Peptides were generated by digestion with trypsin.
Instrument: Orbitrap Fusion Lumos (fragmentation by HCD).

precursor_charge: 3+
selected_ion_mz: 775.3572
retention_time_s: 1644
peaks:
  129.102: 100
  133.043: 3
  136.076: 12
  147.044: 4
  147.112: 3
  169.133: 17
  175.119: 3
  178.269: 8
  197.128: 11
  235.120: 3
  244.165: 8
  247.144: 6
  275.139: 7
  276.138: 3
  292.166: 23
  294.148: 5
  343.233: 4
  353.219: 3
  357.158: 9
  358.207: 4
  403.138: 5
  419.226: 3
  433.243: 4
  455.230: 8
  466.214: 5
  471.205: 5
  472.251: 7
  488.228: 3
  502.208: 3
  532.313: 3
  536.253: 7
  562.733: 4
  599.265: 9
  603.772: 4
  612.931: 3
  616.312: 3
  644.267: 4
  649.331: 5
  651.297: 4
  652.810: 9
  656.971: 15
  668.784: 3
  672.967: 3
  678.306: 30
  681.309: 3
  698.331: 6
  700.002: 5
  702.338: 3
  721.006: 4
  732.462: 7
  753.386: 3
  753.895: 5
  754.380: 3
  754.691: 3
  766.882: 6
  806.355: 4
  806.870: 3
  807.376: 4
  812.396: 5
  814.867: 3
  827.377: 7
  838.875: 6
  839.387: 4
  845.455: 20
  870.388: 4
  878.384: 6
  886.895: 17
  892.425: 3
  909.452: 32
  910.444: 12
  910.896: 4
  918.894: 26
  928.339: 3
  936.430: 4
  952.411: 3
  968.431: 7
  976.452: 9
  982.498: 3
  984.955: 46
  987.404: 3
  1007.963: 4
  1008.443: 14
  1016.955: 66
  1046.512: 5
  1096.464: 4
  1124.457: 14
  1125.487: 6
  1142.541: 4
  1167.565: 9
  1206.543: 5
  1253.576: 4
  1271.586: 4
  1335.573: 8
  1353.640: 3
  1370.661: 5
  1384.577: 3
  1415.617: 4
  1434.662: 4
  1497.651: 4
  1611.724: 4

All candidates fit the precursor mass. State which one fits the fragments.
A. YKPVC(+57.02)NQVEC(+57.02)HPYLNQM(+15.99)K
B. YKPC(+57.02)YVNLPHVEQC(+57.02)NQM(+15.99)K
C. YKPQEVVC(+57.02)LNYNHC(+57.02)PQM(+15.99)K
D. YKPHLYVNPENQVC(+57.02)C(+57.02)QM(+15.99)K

Candidate A. Matched b and y ion counts: 18 for A, 7 for B, 6 for C and 5 for D.

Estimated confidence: secure
Peak assignments:
  129.102 y1-H2O+
  133.043 imm(C(cam))
  136.076 imm(Y)
  147.112 y1+
  275.139 b2-NH3+
  276.138 y2-H2O+
  292.166 b2+
  294.148 y2+
  357.158 int. PVC(+57.02)
  358.207 y3-CH4SO+
  403.138 int. C(+57.02)NQ
  455.230 y7++
  471.205 int. PVC(+57.02)N
  472.251 y4-CH4SO+
  502.208 int. VC(+57.02)NQ
  536.253 y4+
  599.265 int. PVC(+57.02)NQ
  603.772 y9++
  616.312 int. PYLNQ
  649.331 y5+
  678.306 y16+++
  698.331 int. PVC(+57.02)NQV
  721.006 y17+++
  812.396 y6+
  838.875 y13++
  845.455 y7-CH4SO+
  886.895 y14-CH4SO++
  892.425 y7-NH3+
  909.452 y7+
  918.894 y14++
  936.430 y15-CH4SO++
  968.431 y15++
  984.955 y16-CH4SO++
  1007.963 y16-H2O++
  1008.443 y16-NH3++
  1016.955 y16++
  1046.512 y8+
  1142.541 y9-CH4SO+
  1206.543 y9+
  1271.586 y10-CH4SO+
  1335.573 y10+
  1370.661 y11-CH4SO+
  1415.617 b11+
  1434.662 y11+